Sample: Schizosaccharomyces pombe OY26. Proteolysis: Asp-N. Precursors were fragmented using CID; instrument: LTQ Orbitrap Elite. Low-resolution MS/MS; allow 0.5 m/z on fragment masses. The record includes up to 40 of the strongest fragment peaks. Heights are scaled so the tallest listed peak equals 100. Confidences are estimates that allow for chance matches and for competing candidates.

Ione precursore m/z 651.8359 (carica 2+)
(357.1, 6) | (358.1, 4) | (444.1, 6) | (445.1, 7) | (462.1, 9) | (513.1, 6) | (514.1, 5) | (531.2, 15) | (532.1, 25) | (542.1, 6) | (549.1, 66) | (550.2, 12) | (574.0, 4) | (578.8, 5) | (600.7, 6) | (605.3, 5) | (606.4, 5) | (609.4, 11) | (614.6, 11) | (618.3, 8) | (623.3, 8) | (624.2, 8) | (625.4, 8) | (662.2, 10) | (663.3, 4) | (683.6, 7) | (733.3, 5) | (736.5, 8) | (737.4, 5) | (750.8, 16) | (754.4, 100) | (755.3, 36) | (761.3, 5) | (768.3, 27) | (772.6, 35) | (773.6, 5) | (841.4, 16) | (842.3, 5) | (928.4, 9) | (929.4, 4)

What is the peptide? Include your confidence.
GVEKQVISSGNGQ
Match probability: 0.99

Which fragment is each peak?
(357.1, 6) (y4-18) | (358.1, 4) (?) | (444.1, 6) (y5-18) | (445.1, 7) (y5-17) | (462.1, 9) (y5) | (513.1, 6) (?) | (514.1, 5) (?) | (531.2, 15) (y6-18) | (532.1, 25) (y6-17) | (542.1, 6) (b5) | (549.1, 66) (y6) | (550.2, 12) (y6 iso1) | (574.0, 4) (?) | (578.8, 5) (?) | (600.7, 6) (?) | (605.3, 5) (?) | (606.4, 5) (?) | (609.4, 11) (?) | (614.6, 11) (?) | (618.3, 8) (?) | (623.3, 8) (b6-18 or y12^2+) | (624.2, 8) (?) | (625.4, 8) (?) | (662.2, 10) (y7) | (663.3, 4) (y7 iso1) | (683.6, 7) (?) | (733.3, 5) (?) | (736.5, 8) (?) | (737.4, 5) (?) | (750.8, 16) (?) | (754.4, 100) (b7) | (755.3, 36) (b7 iso1) | (761.3, 5) (y8) | (768.3, 27) (?) | (772.6, 35) (?) | (773.6, 5) (?) | (841.4, 16) (b8) | (842.3, 5) (b8 iso1) | (928.4, 9) (b9) | (929.4, 4) (b9 iso1)